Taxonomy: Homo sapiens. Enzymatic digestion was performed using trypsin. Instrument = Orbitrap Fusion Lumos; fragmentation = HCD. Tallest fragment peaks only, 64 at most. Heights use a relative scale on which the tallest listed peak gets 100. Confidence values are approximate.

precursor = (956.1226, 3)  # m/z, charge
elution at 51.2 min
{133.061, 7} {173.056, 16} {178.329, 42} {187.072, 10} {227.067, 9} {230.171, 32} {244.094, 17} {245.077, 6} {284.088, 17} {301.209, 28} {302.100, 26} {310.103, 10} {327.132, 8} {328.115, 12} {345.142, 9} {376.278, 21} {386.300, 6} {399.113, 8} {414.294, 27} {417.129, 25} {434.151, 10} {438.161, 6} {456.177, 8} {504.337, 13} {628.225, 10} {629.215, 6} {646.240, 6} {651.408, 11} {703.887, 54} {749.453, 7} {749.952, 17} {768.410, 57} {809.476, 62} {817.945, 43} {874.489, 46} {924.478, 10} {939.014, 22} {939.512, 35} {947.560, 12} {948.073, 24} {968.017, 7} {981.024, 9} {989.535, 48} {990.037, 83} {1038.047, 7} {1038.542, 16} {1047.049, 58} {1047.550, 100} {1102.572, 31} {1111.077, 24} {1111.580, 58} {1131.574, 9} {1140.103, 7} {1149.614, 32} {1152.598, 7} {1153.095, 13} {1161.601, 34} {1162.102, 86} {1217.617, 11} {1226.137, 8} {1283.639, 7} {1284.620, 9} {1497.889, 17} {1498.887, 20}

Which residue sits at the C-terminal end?
The residue is lysine (K).

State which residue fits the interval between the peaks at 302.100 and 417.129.
Gap: 115.029 | Match: aspartate (D) | Residue mass: 115.027

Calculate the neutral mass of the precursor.
2865.346 Da, the result of (m/z minus 1.00728) times 3.

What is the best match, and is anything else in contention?
* DGEDQTQDTELVETRPAGDGTFQK[+229.1629]: 0.99

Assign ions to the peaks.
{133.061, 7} [none] {173.056, 16} [b(2)] {178.329, 42} [none] {187.072, 10} [internal-GE] {227.067, 9} [internal-ED-H2O] {230.171, 32} [intact tag] {244.094, 17} [internal-DQ] {245.077, 6} [internal-ED] {284.088, 17} [b(3)-H2O] {301.209, 28} [none] {302.100, 26} [b(3)] {310.103, 10} [none] {327.132, 8} [internal-DQT-H2O] {328.115, 12} [none] {345.142, 9} [internal-DQT] {376.278, 21} [y(1)] {386.300, 6} [none] {399.113, 8} [b(4)-H2O] {414.294, 27} [none] {417.129, 25} [b(4)] {434.151, 10} [none] {438.161, 6} [none] {456.177, 8} [none] {504.337, 13} [y(2)] {628.225, 10} [b(6)-H2O] {629.215, 6} [b(6)-NH3] {646.240, 6} [b(6)] {651.408, 11} [y(3)] {703.887, 54} [y(11)^2] {749.453, 7} [none] {749.952, 17} [none] {768.410, 57} [y(12)^2] {809.476, 62} [y(5)] {817.945, 43} [y(13)^2] {874.489, 46} [y(14)^2] {924.478, 10} [none] {939.014, 22} [y(15)^2] {939.512, 35} [y(15)^2 iso1] {947.560, 12} [none] {948.073, 24} [none] {968.017, 7} [none] {981.024, 9} [y(16)-NH3^2] {989.535, 48} [y(16)^2] {990.037, 83} [y(16)^2 iso1] {1038.047, 7} [y(17)-H2O^2] {1038.542, 16} [y(17)-NH3^2] {1047.049, 58} [y(17)^2] {1047.550, 100} [y(17)^2 iso1] {1102.572, 31} [y(18)-NH3^2] {1111.077, 24} [y(18)^2] {1111.580, 58} [y(18)^2 iso1] {1131.574, 9} [none] {1140.103, 7} [none] {1149.614, 32} [y(9)] {1152.598, 7} [y(19)-H2O^2] {1153.095, 13} [y(19)-NH3^2] {1161.601, 34} [y(19)^2] {1162.102, 86} [y(19)^2 iso1] {1217.617, 11} [none] {1226.137, 8} [none] {1283.639, 7} [none] {1284.620, 9} [none] {1497.889, 17} [none] {1498.887, 20} [none]

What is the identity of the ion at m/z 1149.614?
m/z 1149.614 is assigned as y(9), that is, the last 9 residues (PAGDGTFQK), charge 1+.